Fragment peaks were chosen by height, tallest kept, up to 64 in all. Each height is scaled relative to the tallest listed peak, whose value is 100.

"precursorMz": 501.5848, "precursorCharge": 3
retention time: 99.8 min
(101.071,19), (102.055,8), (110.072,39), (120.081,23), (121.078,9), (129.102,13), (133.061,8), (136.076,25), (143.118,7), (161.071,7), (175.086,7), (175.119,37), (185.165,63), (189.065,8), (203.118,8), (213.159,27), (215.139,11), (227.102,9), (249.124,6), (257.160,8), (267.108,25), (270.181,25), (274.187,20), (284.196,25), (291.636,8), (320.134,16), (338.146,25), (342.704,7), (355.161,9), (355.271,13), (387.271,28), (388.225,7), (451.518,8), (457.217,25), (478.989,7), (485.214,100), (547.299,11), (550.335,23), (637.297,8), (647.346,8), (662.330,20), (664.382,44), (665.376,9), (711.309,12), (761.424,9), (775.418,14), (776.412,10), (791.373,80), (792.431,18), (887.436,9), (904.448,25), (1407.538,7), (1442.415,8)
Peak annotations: 175.119 y1 +R | 274.187 y2 +V | 387.271 y3 +I | 550.335 y4 +Y | 664.382 y5 +N | 792.431 y6 +Q | 267.108 b2 +HE | 338.146 b3 +A | 485.214 b4 +F | 291.636 b5++ +P | 711.309 b6 +E | 257.160 y2-NH3 | 647.346 y5-NH3 | 904.448 y7-NH3 | 320.134 b3-H2O | 457.217 a4 | 185.165 IV-CO internal | 213.159 IV internal | 227.102 PE internal | 355.161 PEQ internal | 101.071 imm. Q | 102.055 imm. E | 110.072 imm. H | 120.081 imm. F | 136.076 imm. Y
Matches:
1. HEAFPEQNYIVR - 99%
Molecular formula: C68H99N19O20; Calculated monoisotopic mass: 1501.7314 Da; Precursor mass error: +0.8 ppm; Share of listed intensity explained: 64%; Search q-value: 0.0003; Taxon: Physcomitrium patens; Order not fixed by the main ion series: H1-E2

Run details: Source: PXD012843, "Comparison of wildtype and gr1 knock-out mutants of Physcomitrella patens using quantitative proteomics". The sample was obtained from Physcomitrium patens. Recorded for this sample: material: protonema; treatment: high light; time: 1 h; mixed genotypes: wild type background (plastid roGFP2 sensor line) and gr1 knockout. Cleavage enzyme: trypsin. Tandem mass spectra were obtained on Q Exactive by means of HCD fragmentation.